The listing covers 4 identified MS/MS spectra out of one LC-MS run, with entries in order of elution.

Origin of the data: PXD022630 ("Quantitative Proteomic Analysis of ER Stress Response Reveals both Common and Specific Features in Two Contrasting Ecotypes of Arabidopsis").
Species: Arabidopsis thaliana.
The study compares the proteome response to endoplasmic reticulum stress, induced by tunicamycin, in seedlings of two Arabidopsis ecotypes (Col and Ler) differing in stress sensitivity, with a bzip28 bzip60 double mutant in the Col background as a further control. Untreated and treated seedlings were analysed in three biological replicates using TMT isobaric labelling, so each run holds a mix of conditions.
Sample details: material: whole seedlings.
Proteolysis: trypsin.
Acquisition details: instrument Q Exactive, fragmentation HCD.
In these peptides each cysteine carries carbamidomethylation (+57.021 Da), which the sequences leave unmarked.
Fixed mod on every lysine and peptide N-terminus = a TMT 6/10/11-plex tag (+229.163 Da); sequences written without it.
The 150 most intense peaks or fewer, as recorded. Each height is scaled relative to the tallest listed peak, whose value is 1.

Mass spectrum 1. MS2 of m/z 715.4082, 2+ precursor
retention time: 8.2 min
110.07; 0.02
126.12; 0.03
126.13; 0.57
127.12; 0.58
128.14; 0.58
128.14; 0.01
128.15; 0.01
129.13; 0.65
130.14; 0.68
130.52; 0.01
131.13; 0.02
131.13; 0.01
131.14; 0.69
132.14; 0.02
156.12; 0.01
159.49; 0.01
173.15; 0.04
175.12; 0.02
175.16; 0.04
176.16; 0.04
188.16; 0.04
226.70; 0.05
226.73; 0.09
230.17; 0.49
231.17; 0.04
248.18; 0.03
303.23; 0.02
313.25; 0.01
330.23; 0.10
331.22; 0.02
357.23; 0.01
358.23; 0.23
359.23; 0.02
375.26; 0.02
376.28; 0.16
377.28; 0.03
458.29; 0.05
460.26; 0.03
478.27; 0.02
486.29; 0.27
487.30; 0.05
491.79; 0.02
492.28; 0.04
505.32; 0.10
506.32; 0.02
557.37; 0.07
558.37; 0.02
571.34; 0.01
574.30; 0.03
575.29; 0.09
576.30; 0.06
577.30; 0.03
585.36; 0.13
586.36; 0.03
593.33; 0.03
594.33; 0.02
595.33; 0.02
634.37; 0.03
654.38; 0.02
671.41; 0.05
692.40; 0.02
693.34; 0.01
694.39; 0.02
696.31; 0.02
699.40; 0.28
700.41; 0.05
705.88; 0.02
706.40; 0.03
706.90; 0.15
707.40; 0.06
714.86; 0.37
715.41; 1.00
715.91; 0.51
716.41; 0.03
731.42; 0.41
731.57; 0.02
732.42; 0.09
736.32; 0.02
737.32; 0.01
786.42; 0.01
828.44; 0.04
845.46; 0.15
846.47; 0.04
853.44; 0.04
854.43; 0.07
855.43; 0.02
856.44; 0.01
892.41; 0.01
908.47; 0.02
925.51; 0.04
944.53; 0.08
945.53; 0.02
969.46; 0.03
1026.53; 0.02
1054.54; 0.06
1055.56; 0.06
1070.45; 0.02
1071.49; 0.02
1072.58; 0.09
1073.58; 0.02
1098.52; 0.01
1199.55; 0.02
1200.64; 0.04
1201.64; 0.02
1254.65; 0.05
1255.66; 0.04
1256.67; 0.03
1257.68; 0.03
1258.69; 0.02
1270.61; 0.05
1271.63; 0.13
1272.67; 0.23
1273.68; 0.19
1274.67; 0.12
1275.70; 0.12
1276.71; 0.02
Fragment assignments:
m/z 376.28: y1
m/z 505.32: y2
m/z 634.37: y3
m/z 731.42: y4
m/z 845.46: y5
m/z 944.53: y6
m/z 1072.58: y7
m/z 358.23: b1
m/z 486.29: b2
m/z 585.36: b3
m/z 699.40: b4
m/z 925.51: b6
m/z 1054.54: b7
m/z 828.44: y5-NH3
m/z 1055.56: y7-NH3
m/z 908.47: b6-NH3
m/z 330.23: a1
m/z 458.29: a2
m/z 557.37: a3
m/z 671.41: a4
m/z 1026.53: a7
m/z 706.40: parent-H2O++
m/z 706.90: parent-NH3++
m/z 715.41: parent++
m/z 230.17: cleaved tag
m/z 126.12: tag reporter
m/z 126.13: tag reporter
m/z 127.12: tag reporter
m/z 128.14: tag reporter
m/z 129.13: tag reporter
m/z 130.14: tag reporter
m/z 131.14: tag reporter
m/z 132.14: tag reporter 13C
m/z 231.17: cleaved tag 13C
m/z 359.23: b1 13C
m/z 377.28: y1 13C
m/z 487.30: b2 13C
m/z 506.32: y2 13C
m/z 558.37: a3 13C
m/z 586.36: b3 13C
m/z 700.41: b4 13C
m/z 707.40: parent-NH3++ 13C
m/z 715.91: parent++ 13C
m/z 716.41: parent++ 13C2
m/z 732.42: y4 13C
m/z 846.47: y5 13C
m/z 945.53: y6 13C
m/z 1073.58: y7 13C
Plausible peptides:
  QQVNPEEK [fairly confident]
Formula: C56[13C]8H106N14[15N]2O20
Share of listed intensity explained: 76%

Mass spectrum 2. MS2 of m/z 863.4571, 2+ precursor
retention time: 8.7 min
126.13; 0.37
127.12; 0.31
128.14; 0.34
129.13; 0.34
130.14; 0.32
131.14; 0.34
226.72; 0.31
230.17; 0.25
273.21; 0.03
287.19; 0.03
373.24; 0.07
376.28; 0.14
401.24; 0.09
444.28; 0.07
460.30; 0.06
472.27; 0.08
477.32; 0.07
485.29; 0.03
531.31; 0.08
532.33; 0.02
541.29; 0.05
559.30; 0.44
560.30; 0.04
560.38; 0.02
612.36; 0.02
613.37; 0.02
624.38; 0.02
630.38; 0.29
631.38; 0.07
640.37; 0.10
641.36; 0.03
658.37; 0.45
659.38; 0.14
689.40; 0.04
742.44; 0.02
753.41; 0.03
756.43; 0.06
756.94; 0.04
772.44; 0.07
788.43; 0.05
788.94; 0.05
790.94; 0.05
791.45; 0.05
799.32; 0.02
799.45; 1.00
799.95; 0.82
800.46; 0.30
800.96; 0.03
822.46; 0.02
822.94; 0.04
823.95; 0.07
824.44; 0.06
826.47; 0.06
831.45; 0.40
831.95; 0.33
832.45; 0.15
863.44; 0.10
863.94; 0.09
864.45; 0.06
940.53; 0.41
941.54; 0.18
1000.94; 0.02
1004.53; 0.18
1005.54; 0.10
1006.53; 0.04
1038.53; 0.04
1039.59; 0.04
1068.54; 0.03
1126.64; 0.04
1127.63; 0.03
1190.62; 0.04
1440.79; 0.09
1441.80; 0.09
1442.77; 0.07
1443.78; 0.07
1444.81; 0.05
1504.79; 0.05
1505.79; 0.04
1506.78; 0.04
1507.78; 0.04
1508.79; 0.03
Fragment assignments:
m/z 376.28: y1
m/z 477.32: y2
m/z 753.41: y4
m/z 1068.54: y7
m/z 287.19: b1
m/z 401.24: b2
m/z 472.27: b3
m/z 559.30: b4
m/z 658.37: b5
m/z 826.47: b7
m/z 460.30: y2-NH3
m/z 689.40: y4-CH4SO
m/z 1004.53: y7-CH4SO
m/z 1190.62: y9-CH4SO
m/z 541.29: b4-H2O
m/z 640.37: b5-H2O
m/z 1038.53: b9-CH4SO
m/z 373.24: a2
m/z 444.28: a3
m/z 531.31: a4
m/z 630.38: a5
m/z 831.45: parent-CH4SO++
m/z 863.44: parent++
m/z 230.17: cleaved tag
m/z 126.13: tag reporter
m/z 127.12: tag reporter
m/z 128.14: tag reporter
m/z 129.13: tag reporter
m/z 130.14: tag reporter
m/z 131.14: tag reporter
m/z 560.30: b4 13C
m/z 631.38: a5 13C
m/z 641.36: b5-H2O 13C
m/z 659.38: b5 13C
m/z 831.95: parent-CH4SO++ 13C
m/z 832.45: parent-CH4SO++ 13C2
m/z 863.94: parent++ 13C
m/z 864.45: parent++ 13C2
m/z 1005.54: y7-CH4SO 13C
Plausible peptides:
  GNASVPAM(+15.99)EM(+15.99)TK [confident]
Formula: C66[13C]8H126N16[15N]2O24S2
Share of listed intensity explained: 58%

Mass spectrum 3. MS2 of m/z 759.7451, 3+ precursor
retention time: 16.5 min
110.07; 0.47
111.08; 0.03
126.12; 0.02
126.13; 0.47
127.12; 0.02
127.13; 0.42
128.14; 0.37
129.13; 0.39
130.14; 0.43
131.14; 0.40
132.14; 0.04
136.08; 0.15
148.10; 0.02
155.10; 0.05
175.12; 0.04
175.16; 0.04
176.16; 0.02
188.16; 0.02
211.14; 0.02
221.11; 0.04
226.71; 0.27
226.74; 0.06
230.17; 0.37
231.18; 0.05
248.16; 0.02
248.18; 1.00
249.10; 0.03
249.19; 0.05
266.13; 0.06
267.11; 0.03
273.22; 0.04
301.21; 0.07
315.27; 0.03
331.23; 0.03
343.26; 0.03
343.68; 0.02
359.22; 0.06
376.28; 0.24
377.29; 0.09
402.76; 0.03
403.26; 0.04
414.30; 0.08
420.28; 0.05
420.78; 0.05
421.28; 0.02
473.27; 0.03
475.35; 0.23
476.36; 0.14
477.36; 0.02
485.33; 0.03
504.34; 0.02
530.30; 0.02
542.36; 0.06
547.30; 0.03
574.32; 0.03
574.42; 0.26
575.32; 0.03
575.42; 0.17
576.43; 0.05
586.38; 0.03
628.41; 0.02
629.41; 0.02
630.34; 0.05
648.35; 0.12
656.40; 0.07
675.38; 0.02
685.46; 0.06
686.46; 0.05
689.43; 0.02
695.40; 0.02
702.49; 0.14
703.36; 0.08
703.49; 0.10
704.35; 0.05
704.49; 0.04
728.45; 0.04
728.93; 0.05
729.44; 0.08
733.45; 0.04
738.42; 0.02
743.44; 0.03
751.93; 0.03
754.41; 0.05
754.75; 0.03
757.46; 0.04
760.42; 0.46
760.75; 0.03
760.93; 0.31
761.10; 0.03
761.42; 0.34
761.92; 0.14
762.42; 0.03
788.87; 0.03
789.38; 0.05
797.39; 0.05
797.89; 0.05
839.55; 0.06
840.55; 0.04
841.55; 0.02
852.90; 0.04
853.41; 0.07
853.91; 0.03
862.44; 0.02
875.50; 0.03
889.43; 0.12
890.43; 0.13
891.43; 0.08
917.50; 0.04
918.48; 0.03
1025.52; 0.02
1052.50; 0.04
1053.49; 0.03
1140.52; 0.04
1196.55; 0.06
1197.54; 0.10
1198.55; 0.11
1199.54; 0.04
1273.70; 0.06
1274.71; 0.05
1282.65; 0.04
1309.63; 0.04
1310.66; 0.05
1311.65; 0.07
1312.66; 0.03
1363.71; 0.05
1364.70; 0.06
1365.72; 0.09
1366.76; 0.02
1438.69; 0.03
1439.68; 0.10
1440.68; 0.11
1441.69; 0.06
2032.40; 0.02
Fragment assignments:
m/z 376.28: y1
m/z 475.35: y2
m/z 574.42: y3
m/z 702.49: y4
m/z 839.55: y5
m/z 420.28: y5++
m/z 359.22: b1
m/z 473.27: b2
m/z 574.32: b3
m/z 703.36: b4
m/z 889.43: b6
m/z 1052.50: b7
m/z 1196.55: b9
m/z 1309.63: b10
m/z 1438.69: b11
m/z 685.46: y4-NH3
m/z 331.23: a1
m/z 110.07: H immonium
m/z 136.08: Y immonium
m/z 230.17: cleaved tag
m/z 126.12: tag reporter
m/z 126.13: tag reporter
m/z 127.13: tag reporter
m/z 128.14: tag reporter
m/z 129.13: tag reporter
m/z 130.14: tag reporter
m/z 131.14: tag reporter
m/z 111.08: H immonium 13C
m/z 132.14: tag reporter 13C
m/z 231.18: cleaved tag 13C
m/z 377.29: y1 13C
m/z 420.78: y5++ 13C
m/z 421.28: y5++ 13C2
m/z 476.36: y2 13C
m/z 477.36: y2 13C2
m/z 575.42: y3 13C
m/z 576.43: y3 13C2
m/z 703.49: y4 13C
m/z 704.35: b4 13C
m/z 704.49: y4 13C2
m/z 840.55: y5 13C
m/z 841.55: y5 13C2
m/z 890.43: b6 13C
m/z 891.43: b6 13C2
m/z 1053.49: b7 13C
Plausible peptides:
  ENTEGEYSGLEHQVVK [confident]
Formula: C93[13C]8H159N23[15N]2O34
Share of listed intensity explained: 51%
Species: Arabidopsis thaliana

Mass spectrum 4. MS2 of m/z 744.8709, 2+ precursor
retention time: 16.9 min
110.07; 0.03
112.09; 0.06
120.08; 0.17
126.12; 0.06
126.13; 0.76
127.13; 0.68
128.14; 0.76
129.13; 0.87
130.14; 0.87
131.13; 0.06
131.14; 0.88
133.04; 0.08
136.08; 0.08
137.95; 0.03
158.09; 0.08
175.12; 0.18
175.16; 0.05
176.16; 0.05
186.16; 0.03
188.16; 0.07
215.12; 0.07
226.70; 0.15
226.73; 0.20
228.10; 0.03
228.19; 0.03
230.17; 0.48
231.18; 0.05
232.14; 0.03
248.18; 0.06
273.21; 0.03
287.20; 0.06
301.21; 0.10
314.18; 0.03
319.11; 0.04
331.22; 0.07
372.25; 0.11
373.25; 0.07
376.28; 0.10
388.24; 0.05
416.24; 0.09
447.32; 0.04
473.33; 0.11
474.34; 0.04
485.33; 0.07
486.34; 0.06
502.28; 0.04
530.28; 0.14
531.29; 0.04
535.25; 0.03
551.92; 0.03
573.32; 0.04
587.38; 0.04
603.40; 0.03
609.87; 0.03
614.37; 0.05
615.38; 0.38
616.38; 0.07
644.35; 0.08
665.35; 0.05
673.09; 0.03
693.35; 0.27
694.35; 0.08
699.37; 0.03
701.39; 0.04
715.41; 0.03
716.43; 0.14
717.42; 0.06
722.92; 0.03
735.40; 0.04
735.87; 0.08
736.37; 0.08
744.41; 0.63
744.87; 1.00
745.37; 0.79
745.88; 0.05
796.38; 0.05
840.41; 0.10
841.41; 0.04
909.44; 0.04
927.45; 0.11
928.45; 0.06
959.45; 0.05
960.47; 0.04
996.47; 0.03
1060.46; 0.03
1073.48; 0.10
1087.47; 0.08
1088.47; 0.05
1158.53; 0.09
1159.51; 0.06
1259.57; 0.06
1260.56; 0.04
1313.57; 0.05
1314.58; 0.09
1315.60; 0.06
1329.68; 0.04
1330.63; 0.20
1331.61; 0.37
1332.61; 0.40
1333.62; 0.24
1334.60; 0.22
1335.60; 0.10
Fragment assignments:
m/z 175.12: y1
m/z 232.14: y2
m/z 331.22: y3
m/z 796.38: y7
m/z 959.45: y8
m/z 1073.48: y9
m/z 287.20: b1
m/z 416.24: b2
m/z 530.28: b3
m/z 693.35: b4
m/z 840.41: b5
m/z 927.45: b6
m/z 1087.47: b7
m/z 1158.53: b8
m/z 1314.58: b10
m/z 158.09: y1-NH3
m/z 215.12: y2-NH3
m/z 314.18: y3-NH3
m/z 909.44: b6-H2O
m/z 388.24: a2
m/z 502.28: a3
m/z 665.35: a4
m/z 735.87: parent-H2O++
m/z 736.37: parent-NH3++
m/z 744.87: parent++
m/z 319.11: int(SCA)
m/z 112.09: R-NH3 immonium
m/z 120.08: F immonium
m/z 133.04: C(cam) immonium
m/z 136.08: Y immonium
m/z 230.17: cleaved tag
m/z 126.12: tag reporter
m/z 126.13: tag reporter
m/z 127.13: tag reporter
m/z 128.14: tag reporter
m/z 129.13: tag reporter
m/z 130.14: tag reporter
m/z 131.14: tag reporter
m/z 231.18: cleaved tag 13C
m/z 531.29: b3 13C
m/z 694.35: b4 13C
m/z 745.37: parent++ 13C
m/z 745.88: parent++ 13C2
m/z 841.41: b5 13C
m/z 928.45: b6 13C
m/z 1088.47: b7 13C
m/z 1315.60: b10 13C
Plausible peptides:
  GENYFSCAVGR [confident]
Formula: C61[13C]4H98N17[15N]O20S
Share of listed intensity explained: 66%